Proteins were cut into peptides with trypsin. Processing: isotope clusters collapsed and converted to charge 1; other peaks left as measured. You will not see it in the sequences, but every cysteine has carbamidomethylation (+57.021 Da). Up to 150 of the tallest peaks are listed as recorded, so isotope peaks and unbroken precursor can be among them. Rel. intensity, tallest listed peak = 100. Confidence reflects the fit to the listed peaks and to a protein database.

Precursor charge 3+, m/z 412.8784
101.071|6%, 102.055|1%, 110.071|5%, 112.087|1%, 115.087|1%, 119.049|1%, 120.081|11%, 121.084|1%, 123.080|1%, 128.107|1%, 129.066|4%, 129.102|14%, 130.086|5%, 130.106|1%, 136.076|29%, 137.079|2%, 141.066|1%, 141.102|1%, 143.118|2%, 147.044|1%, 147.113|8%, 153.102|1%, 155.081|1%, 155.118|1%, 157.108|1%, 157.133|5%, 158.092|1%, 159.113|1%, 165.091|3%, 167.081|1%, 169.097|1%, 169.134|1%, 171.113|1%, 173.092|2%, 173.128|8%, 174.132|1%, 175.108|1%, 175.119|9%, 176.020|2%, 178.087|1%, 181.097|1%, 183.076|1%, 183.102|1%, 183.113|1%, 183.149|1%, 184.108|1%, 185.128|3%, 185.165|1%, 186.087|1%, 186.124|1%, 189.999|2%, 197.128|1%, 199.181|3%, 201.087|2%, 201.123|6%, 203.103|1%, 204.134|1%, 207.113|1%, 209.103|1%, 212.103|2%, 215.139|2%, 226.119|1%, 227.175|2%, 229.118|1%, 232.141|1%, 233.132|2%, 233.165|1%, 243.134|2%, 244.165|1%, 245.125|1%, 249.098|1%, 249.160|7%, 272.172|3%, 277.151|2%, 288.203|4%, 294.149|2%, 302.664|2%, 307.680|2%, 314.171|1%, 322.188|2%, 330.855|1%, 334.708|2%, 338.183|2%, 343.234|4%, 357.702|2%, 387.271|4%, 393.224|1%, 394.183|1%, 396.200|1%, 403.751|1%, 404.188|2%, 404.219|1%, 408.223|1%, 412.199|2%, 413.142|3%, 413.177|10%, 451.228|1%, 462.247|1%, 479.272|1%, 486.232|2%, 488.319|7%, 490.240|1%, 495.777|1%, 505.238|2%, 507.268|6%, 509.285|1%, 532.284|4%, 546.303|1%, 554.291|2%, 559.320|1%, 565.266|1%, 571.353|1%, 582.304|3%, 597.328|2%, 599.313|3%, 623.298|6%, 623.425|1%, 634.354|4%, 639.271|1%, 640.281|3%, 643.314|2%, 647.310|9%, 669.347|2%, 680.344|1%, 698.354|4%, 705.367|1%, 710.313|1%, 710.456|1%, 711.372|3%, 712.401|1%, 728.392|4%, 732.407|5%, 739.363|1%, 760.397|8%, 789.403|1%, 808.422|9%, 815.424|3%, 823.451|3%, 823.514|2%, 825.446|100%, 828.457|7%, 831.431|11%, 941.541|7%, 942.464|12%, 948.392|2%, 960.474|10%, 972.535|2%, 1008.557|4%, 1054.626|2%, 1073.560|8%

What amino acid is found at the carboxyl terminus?
R = arginine.

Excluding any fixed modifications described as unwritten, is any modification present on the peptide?
No modification to report.

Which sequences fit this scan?
YLEALDKNDR, secure

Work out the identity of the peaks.
102.055	imm. E
112.087	imm. R-NH3
136.076	imm. Y
137.079	imm. Y isotope
157.108	y1-H2O
158.092	y1-NH3
175.119	y1
249.160	a2
277.151	b2
314.171	internal LEA
404.188	y3
532.284	y4
647.310	y5
760.397	y6
815.424	b7-H2O
831.431	y7
942.464	y8-H2O
960.474	y8
1073.560	y9

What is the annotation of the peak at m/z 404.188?
That peak, m/z 404.188, is y3: the last 3 residues (NDR), charge 1+.

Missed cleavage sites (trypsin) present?
Missed after K7; count 1.

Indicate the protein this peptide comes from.
Topless-related protein 1-like isoform X1 (LOC104247201, A0A1U7YEA7, Nicotiana sylvestris), residues 81 to 90 (shared; other genes: 2).

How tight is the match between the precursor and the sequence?
Computed m/z 412.8788, giving -1.0 ppm error.